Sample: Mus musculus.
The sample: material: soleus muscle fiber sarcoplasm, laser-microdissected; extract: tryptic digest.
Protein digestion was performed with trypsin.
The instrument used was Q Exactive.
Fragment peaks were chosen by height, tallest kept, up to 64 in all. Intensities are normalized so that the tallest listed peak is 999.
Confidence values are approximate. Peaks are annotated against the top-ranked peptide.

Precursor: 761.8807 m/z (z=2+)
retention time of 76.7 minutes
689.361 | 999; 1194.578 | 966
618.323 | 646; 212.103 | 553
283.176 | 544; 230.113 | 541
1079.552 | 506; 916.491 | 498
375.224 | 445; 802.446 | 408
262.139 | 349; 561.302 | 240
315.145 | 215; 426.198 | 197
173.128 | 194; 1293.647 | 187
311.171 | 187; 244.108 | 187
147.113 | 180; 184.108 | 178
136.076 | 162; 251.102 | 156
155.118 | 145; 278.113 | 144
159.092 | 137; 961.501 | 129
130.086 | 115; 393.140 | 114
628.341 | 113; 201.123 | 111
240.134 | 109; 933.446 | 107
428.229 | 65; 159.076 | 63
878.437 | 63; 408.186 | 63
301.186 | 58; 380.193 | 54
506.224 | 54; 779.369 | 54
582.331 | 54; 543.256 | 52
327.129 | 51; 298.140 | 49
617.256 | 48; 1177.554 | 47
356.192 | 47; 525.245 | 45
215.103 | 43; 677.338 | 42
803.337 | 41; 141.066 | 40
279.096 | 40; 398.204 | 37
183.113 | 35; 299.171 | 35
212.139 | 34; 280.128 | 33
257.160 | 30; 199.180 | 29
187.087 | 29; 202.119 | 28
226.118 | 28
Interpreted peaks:
y1: 147.113
y2: 262.139
y3: 375.224
y4: 561.302
y5: 618.323
y6: 689.361
y7: 802.446
y8: 916.491
y9: 1079.552
y10: 1194.578
y11: 1293.647
b3: 230.113
y1-NH3: 130.086
y10-NH3: 1177.554
b3-H2O: 212.103
b4-H2O: 311.171
b5-H2O: 426.198
a3: 202.119
internal GT-H2O: 141.066
internal GT: 159.076
internal TV-CO: 173.128
internal TV-H2O: 183.113
internal TV: 201.123
internal VD: 215.103
internal GW: 244.108
internal DY-CO: 251.102
internal YN: 278.113
internal DY: 279.096
internal NIA: 299.171
internal AGW: 315.145
internal NIAG: 356.192
internal DYN: 393.140
internal IAGW: 428.229
internal DYNI: 506.224
immonium Y: 136.076
immonium W: 159.092
Top hit: AGTVDYNIAGWLDK
Assignment confidence: 99%
PTMs: none; Formula: C69H103N17O22; Precursor mass error: +0.3 ppm; Explained intensity: 80%; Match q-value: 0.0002; Measured neutral mass: 1521.747 Da; Specificity: one end was not made by the enzyme